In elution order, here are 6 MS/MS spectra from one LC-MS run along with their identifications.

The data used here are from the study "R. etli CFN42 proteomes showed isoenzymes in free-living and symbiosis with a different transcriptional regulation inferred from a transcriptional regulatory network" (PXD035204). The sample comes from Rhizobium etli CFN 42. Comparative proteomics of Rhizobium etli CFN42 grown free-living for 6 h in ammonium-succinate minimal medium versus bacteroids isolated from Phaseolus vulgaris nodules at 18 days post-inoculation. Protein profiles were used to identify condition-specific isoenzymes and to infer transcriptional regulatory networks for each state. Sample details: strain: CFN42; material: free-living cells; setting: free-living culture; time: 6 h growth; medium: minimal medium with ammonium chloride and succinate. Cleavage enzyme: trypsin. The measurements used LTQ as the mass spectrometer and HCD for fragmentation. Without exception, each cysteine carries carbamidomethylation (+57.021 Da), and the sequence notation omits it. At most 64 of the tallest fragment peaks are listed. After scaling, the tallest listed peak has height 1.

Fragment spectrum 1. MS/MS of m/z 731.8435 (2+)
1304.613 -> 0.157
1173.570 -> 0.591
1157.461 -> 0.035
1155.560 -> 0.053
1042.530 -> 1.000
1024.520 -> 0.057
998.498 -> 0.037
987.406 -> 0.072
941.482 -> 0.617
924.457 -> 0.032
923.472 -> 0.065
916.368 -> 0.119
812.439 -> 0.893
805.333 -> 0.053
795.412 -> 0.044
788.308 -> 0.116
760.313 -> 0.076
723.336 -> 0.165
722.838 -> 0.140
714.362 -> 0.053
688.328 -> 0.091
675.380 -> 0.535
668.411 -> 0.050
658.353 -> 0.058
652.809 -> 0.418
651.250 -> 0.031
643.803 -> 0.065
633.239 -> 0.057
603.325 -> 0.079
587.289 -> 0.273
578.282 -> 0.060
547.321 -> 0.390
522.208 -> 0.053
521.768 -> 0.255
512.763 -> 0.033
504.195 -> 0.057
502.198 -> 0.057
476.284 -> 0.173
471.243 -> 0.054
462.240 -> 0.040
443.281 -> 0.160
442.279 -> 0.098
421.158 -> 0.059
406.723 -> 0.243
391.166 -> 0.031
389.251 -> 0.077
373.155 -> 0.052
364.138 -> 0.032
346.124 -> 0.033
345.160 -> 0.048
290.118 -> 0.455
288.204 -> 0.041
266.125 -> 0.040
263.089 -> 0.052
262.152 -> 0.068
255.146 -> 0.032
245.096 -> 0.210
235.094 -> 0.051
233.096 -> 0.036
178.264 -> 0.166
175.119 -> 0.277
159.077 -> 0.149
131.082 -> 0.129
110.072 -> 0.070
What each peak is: 175.119: y1, 288.204: y2, 389.251: y3, 476.284: y4, 547.321: y5, 675.380: y6, 812.439: y7, 406.723: y7^2, 941.482: y8, 471.243: y8^2, 1042.530: y9, 521.768: y9^2, 1173.570: y10, 587.289: y10^2, 1304.613: y11, 652.809: y11^2, 688.328: y12^2, 159.077: b2, 290.118: b3, 421.158: b4, 522.208: b5, 651.250: b6, 788.308: b7, 916.368: b8, 987.406: b9, 658.353: y6-NH3, 795.412: y7-NH3, 923.472: y8-H2O, 924.457: y8-NH3, 462.240: y8-H2O^2, 1024.520: y9-H2O, 512.763: y9-H2O^2, 1155.560: y10-H2O, 578.282: y10-H2O^2, 643.803: y11-H2O^2, 504.195: b5-H2O, 633.239: b6-H2O, 131.082: a2, 760.313: a7, 722.838: precursor-H2O^2, 723.336: precursor-NH3^2, 233.096: MT internal, 235.094: MM-CO internal, 263.089: MM internal, 266.125: HQ internal, 346.124: MMT-H2O internal, 364.138: MMT internal, 110.072: Imm-H
ID: SAMMTEHQASTIR
Confidence: very strong
Molecular formula: C58H99N19O21S2
Mass error: +1.4 ppm
Order taken from the database: none

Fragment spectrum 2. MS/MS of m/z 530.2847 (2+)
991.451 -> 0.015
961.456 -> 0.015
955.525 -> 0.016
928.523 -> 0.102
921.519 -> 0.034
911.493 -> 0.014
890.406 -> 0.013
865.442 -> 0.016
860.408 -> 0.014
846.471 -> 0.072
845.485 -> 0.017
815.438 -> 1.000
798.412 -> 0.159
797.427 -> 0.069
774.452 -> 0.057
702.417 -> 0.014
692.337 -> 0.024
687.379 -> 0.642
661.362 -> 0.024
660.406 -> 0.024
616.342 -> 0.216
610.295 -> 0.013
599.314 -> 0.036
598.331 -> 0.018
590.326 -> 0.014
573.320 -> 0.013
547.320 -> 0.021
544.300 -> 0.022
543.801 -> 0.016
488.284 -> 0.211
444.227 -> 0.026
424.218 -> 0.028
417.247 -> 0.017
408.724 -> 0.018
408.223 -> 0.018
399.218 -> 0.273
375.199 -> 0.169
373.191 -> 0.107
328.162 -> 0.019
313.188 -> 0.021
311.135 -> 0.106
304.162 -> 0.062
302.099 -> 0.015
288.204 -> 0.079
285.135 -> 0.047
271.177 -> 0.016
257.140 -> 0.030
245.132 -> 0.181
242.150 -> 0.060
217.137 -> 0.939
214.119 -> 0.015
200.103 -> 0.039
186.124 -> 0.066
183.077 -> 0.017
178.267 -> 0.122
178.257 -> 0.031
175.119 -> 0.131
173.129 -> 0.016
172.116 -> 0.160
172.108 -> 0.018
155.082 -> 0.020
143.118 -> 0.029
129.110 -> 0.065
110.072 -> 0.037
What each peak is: 175.119: y1, 304.162: y2, 375.199: y3, 488.284: y4, 616.342: y5, 687.379: y6, 815.438: y7, 408.223: y7^2, 928.523: y8, 245.132: b2, 373.191: b3, 444.227: b4, 598.331: y5-H2O, 599.314: y5-NH3, 797.427: y7-H2O, 798.412: y7-NH3, 399.218: y7-H2O^2, 911.493: y8-NH3, 217.137: a2, 172.108: QA-CO internal, 200.103: QA internal, 242.150: IQ internal, 313.188: IQA internal, 328.162: QAQ internal, 408.724: y7^2 iso1
ID: MIQAQLAER
Confidence: very strong
Molecular formula: C44H78N14O14S
Mass error: +0.5 ppm
Order taken from the database: none
Likely co-fragmented peptide: HFLATLSNR [z=2] - 285.135: b2, 590.326: y5, 661.362: y6, 774.452: y7, 921.519: y8

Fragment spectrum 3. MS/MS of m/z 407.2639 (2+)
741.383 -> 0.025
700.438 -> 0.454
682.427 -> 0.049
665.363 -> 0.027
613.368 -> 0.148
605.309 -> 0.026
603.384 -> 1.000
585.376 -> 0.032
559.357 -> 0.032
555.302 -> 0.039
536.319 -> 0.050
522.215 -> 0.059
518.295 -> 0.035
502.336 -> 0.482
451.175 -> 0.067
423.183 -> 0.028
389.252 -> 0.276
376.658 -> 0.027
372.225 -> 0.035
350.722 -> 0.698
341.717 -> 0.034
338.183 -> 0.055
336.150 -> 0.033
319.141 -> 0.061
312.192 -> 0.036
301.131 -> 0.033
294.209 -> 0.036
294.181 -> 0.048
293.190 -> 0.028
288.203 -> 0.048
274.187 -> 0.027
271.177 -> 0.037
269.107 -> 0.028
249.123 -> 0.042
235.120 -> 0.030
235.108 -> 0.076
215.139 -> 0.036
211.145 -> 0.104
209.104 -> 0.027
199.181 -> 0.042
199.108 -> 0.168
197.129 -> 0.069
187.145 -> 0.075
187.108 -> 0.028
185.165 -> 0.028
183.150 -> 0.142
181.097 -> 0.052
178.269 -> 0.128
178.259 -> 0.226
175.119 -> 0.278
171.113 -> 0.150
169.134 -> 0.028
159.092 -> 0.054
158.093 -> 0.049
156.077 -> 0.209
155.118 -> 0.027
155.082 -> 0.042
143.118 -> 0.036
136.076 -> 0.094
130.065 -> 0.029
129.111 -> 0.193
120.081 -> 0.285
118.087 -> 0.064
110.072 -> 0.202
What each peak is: 175.119: y1, 288.203: y2, 389.252: y3, 502.336: y4, 603.384: y5, 700.438: y6, 350.722: y6^2, 211.145: b2, 312.192: b3, 158.093: y1-NH3, 271.177: y2-NH3, 372.225: y3-NH3, 585.376: y5-H2O, 293.190: y5-H2O^2, 682.427: y6-H2O, 341.717: y6-H2O^2, 294.181: b3-H2O, 183.150: a2, 171.113: PT-CO internal, 181.097: PT-H2O internal, 187.145: TI-CO internal, 197.129: TI-H2O internal, 199.108: PT internal, 215.139: TI internal
ID: LPTITIR
Confidence: very strong
Molecular formula: C37H68N10O10
Mass error: +1.5 ppm
Order taken from the database: none

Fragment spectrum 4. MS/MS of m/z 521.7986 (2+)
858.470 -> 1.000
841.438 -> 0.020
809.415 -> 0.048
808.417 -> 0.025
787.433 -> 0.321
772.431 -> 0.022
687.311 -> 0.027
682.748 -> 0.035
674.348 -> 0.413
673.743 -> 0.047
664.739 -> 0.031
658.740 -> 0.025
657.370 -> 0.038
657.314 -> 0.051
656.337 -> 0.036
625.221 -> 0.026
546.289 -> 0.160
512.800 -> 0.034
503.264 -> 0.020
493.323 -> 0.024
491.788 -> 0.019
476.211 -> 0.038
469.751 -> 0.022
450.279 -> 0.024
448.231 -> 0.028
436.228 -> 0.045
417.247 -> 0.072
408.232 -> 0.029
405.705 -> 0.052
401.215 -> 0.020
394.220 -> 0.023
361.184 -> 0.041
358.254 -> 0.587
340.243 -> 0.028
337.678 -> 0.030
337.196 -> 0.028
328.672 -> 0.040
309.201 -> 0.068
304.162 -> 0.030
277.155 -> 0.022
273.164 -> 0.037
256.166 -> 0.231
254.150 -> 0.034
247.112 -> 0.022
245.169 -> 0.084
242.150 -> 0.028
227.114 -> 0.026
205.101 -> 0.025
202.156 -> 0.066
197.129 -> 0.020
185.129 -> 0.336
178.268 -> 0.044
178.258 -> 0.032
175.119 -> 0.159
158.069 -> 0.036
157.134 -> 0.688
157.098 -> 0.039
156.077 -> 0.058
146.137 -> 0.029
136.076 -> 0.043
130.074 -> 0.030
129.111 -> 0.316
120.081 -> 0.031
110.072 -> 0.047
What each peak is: 175.119: y1, 304.162: y2, 417.247: y3, 546.289: y4, 674.348: y5, 337.678: y5^2, 787.433: y6, 394.220: y6^2, 858.470: y7, 185.129: b2, 256.166: b3, 656.337: y5-H2O, 328.672: y5-H2O^2, 841.438: y7-NH3, 157.134: a2, 242.150: LQ internal
ID: AIALQELER
Confidence: very strong
Molecular formula: C45H79N13O15
Mass error: +0.8 ppm
Order taken from the database: A1-I2

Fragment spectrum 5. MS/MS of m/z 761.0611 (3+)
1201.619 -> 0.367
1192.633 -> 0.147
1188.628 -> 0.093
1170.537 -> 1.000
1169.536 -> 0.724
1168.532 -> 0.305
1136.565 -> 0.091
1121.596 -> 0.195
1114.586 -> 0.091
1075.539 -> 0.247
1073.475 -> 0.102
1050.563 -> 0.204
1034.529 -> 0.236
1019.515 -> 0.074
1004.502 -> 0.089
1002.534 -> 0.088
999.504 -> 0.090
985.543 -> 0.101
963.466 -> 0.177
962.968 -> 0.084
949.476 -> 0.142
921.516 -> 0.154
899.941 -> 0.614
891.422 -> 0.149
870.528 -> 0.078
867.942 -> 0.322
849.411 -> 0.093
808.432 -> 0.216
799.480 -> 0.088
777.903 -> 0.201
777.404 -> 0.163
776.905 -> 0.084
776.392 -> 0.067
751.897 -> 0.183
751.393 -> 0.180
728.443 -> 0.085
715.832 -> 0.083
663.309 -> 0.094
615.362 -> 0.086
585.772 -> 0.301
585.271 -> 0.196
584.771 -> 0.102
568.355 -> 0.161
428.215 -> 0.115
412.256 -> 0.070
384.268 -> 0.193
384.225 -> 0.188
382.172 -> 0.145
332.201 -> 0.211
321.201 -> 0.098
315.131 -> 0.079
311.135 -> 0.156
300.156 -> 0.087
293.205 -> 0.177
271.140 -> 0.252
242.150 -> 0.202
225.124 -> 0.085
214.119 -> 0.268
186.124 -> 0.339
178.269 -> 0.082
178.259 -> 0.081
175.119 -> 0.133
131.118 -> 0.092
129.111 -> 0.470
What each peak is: 175.119: y1, 999.504: y9, 1136.565: y10, 899.941: y16^2, 949.476: y17^2, 1034.529: y19^2, 214.119: b2, 271.140: b3, 384.225: b4, 867.942: y16-CH4SO^2, 891.422: y16-NH3^2, 1002.534: y19-CH4SO^2, 186.124: a2
ID: NVGLVPTMGYLHAGHM(ox)ELVAR
Confidence: strong
Molecular formula: C100H161N29O28S2
Mass error: +4.7 ppm
Order taken from the database: N1-V2, P6-L11, A13-A20

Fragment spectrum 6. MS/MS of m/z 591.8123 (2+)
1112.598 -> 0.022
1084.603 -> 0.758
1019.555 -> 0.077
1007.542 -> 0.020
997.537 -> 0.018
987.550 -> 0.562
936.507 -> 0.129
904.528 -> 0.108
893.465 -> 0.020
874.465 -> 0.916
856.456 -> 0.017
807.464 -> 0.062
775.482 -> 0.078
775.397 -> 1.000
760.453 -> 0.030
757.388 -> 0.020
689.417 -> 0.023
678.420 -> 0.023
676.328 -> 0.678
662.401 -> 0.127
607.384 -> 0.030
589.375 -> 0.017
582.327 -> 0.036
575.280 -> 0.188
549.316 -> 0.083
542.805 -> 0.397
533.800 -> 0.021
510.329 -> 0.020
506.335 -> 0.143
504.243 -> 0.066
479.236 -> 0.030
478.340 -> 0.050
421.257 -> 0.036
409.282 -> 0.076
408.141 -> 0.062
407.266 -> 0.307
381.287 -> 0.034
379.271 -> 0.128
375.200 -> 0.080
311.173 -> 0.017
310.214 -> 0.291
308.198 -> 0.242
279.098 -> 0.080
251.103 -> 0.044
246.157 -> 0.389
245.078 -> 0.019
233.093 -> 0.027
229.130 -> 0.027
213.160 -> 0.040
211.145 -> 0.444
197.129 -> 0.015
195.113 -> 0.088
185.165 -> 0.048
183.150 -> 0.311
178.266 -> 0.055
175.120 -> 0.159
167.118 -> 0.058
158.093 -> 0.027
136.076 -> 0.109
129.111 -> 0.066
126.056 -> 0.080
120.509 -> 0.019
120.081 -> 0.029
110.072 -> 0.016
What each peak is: 175.120: y1, 421.257: y3, 549.316: y4, 662.401: y5, 775.482: y6, 904.528: y7, 1019.555: y8, 279.098: b2, 408.141: b3, 158.093: y1-NH3, 251.103: a2, 120.081: Imm-F, 136.076: Imm-Y
ID: YDELLQFVR
Confidence: strong
Molecular formula: C55H83N13O16
Mass error: +1.7 ppm
Order taken from the database: F7-V8